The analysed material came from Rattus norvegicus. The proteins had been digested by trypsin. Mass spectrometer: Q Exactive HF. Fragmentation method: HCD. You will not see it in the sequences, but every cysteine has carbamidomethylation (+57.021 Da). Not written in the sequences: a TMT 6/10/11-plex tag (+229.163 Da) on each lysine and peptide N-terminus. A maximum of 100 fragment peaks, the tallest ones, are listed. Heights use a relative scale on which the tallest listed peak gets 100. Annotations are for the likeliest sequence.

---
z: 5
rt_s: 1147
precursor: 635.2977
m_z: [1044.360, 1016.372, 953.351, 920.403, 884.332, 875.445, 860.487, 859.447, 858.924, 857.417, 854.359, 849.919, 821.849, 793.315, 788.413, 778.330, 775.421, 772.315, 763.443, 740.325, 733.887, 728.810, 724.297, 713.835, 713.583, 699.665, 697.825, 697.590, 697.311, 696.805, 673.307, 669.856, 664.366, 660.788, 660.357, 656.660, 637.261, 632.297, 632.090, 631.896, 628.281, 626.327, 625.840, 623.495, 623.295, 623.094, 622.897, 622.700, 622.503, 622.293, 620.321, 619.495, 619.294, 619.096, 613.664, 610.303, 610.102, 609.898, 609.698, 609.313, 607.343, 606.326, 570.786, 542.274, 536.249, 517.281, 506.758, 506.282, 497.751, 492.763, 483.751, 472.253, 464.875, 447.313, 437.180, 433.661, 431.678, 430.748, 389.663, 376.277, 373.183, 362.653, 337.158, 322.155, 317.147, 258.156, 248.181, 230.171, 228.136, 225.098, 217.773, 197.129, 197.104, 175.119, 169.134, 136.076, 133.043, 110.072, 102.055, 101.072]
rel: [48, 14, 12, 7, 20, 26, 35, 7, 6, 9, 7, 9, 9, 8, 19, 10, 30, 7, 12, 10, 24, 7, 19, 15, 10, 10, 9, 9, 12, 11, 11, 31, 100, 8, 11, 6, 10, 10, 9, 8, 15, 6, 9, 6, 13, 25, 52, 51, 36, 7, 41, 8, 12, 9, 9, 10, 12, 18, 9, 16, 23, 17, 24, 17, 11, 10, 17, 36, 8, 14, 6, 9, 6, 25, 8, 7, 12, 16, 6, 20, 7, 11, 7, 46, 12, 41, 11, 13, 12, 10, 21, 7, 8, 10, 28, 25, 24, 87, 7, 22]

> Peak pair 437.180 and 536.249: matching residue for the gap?
The two peaks differ by 99.069; this matches valine (V), residue mass 99.068.

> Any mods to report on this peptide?
Modified: yes (oxidation on M18 and oxidation on M24).

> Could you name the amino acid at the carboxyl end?
Arginine [R].

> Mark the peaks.
101.072: Imm-Q; 102.055: Imm-E; 110.072: Imm-H; 136.076: Imm-Y; 175.119: y1; 228.136: internal AGV; 230.171: whole tag; 258.156: y2-CH4SO; 322.155: y2; 337.158: y5++; 373.183: y3-CH4SO; 437.180: y3; 472.253: y4-CH4SO; 497.751: b7-H2O++; 506.282: b2; 506.758: b7++; 536.249: y4; 542.274: b8++; 570.786: b9++; 609.313: y5-CH4SO; 620.321: b10++; 631.896: prec-NH3^5; 656.660: b16+++; 660.357: b4; 669.856: b11++; 673.307: y5; 696.805: y11-CH4SO++; 697.311: y17+++; 728.810: y11++; 733.887: b12++; 740.325: y12-CH4SO++; 772.315: y12++; 788.413: b5; 849.919: b14-H2O++; 858.924: b14++; 875.445: b6

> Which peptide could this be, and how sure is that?
FEPGQSHAGVVQYSHNQM[Oxidation]QEHVDM[Oxidation]R, secure, 99%

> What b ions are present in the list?
b2, b4, b5, b6, b7, b8, b9, b10, b11, b12, b14 and b16.